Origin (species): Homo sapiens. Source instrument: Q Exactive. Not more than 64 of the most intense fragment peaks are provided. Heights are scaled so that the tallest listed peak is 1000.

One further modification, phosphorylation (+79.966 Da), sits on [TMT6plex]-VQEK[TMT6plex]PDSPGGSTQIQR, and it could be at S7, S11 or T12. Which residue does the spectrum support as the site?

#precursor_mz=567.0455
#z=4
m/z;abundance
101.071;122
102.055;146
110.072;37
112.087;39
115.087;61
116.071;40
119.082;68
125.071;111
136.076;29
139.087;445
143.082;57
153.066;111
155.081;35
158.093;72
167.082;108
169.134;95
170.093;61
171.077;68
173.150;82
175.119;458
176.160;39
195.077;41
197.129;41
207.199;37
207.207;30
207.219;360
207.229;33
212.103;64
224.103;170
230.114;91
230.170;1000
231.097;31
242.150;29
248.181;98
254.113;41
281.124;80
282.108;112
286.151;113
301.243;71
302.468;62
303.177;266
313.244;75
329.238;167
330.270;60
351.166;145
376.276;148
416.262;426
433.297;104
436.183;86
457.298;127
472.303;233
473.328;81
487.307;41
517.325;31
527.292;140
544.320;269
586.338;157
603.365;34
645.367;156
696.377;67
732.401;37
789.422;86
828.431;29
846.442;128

Looking at y6 at 732.401, y7 at 789.422 and y8 at 846.442, the match is with S7, not with S11. Checked against y5 at 645.367, y7 at 789.422 and y8 at 846.442: S7 fits, no fit for T12. Position of the modification: S7. Written out: [TMT6plex]-VQEK[TMT6plex]PDS[Phospho]PGGSTQIQR.

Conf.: near certain
Interpreted peaks: 101.07 (immonium Q), 102.06 (immonium E), 112.09 (immonium R-NH3), 158.09 (y1-NH3), 175.12 (y1), 212.10 (int PGG), 230.17 (cleaved tag), 286.15 (y2-NH3), 301.24 (a1), 303.18 (y2), 329.24 (b1), 416.26 (y3), 457.30 (b2), 472.30 (b4^2), 527.29 (y4-NH3), 544.32 (y4), 586.34 (b3), 645.37 (y5), 732.40 (y6), 789.42 (y7), 828.43 (y8-H2O), 846.44 (y8)